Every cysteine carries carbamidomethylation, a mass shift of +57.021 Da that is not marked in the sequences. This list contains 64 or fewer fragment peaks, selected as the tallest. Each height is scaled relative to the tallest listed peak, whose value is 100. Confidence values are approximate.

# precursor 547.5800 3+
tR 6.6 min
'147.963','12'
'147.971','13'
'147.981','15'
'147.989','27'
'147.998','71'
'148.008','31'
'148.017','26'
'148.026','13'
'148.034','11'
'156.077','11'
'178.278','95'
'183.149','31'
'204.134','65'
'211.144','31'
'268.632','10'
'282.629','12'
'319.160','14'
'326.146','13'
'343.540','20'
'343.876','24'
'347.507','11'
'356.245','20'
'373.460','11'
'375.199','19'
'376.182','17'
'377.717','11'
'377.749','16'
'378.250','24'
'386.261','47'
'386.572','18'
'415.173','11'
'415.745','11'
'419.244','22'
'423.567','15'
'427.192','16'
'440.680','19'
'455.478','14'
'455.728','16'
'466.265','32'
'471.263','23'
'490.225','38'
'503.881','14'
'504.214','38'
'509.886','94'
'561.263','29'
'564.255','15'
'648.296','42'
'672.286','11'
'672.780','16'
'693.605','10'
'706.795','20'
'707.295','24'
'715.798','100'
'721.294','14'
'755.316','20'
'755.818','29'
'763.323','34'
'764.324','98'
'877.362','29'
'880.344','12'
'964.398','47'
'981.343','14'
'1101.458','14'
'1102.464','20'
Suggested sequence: LPSNQHSNDSANGN(deam)GK (0.80) or LPSNQHSNDSAN(deam)GNGK (0.20)
The peaks do not settle the modification site.
Neutral mass: 1639.718 Da
Assignments under the best match:
- 715.798: y14++
- 764.324: y15++
- 509.886: y15+++
- 204.134: y2+
- 964.398: y10+
- 648.296: y7+
- 490.225: y5+
- 763.323: y8+
- 183.149: a2+
- 211.144: b2+
- 755.818: y15-NH3++
- 561.263: y6+
- 877.362: y9+
- 707.295: y14-H2O++ isotope
- 706.795: y14-H2O++
- 1102.464: y11+ isotope
- 755.316: y15-H2O++
- 376.182: y4+
- 427.192: int(PSNQ)
- 564.255: int(PSNQH)
- 1101.458: y11+
- 319.160: y3+
- 672.286: y13++

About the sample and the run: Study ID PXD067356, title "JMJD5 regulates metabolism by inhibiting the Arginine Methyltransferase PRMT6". Species listed for the study: Homo sapiens and Mus musculus. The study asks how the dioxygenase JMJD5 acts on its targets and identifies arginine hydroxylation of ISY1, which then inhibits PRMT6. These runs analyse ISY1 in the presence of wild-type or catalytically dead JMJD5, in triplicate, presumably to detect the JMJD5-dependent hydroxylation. Conditions of this sample: genotype: JMJD5 catalytically dead mutant. Protein digestion was performed with trypsin. Instrument and fragmentation method: Orbitrap Fusion Lumos, HCD.